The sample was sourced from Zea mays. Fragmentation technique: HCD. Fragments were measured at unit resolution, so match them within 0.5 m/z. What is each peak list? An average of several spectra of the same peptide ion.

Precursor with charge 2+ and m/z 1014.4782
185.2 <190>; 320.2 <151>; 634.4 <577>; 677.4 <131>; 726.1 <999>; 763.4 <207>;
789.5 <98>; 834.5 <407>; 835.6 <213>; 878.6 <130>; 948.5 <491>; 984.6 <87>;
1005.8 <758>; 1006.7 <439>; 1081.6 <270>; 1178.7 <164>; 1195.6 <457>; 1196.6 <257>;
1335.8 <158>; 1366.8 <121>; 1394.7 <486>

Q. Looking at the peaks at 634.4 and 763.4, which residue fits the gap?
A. It works out to 129.0, which fits glutamate (E) (residue mass 129.0).

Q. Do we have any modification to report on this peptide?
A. No.

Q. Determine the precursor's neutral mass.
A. Result 2026.942 Da; calc: (m/z − 1.00728) × 2.

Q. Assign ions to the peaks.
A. 634.4: y5, 763.4: y6 +E, 834.5: y7 +A, 1195.6: y10 +DFV, 726.1: y12 2+ +VR, 320.2: b3 +GFD, 677.4: b6 +EEV, 948.5: b8 +RD, 1394.7: b12, 1178.7: y10-NH3, 1366.8: a12, 1005.8: precursor-H2O 2+, 835.6: y7 iso1, 1196.6: y10 iso1

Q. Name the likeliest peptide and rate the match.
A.
1. GFDEEVRDFVAEQMSLR (99%)